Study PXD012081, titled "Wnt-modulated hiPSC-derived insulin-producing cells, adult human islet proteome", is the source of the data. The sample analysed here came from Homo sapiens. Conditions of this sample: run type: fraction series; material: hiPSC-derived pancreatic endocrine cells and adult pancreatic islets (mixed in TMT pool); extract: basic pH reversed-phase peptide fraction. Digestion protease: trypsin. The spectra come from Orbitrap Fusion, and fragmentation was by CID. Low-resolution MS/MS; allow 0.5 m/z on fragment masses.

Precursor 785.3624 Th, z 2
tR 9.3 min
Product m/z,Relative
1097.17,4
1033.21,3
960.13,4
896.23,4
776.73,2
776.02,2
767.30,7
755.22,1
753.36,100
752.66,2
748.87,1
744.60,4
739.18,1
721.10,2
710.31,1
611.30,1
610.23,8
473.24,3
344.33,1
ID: (tmt)-NEPQM(ox)DSNYAR
P(correct): 0.90
Not ruled out: none close
Modifications: a TMT 6/10/11-plex tag on the N-terminus and oxidation on M5
Precursor error: +0.7 ppm
Backbone bonds with an ion: 2 of 10
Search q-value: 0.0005
Peak annotations: 610.23: y5 | 473.24: b2 | 960.13: b6 | 611.30: y5 isotope